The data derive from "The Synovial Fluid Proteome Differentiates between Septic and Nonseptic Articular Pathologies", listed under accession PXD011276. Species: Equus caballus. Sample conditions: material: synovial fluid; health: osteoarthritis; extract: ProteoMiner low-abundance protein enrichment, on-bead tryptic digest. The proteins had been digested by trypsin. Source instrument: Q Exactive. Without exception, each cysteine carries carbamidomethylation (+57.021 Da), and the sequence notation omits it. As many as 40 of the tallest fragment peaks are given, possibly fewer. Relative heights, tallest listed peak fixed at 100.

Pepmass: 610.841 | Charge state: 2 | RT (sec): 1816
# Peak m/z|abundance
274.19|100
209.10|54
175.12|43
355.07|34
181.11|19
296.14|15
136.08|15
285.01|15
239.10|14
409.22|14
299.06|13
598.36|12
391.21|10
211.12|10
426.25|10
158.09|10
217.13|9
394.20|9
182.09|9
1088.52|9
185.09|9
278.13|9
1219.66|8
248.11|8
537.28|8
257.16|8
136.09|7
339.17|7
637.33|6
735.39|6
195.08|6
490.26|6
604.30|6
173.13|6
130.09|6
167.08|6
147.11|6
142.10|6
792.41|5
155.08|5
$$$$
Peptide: ARYEINSLVR - strong
Modifications: none
Matched intensity: 35%
Bonds covered: 3 of 9
Source protein: Aggrecan core protein (ACAN, F7C3C6)
Species: Equus caballus
Measured neutral mass: 1219.667 Da
Peak identities:
mz,ion
274.19,y2
175.12,y1
136.08,immonium Y
391.21,b3
211.12,b2-17
158.09,y1-17
257.16,y2-17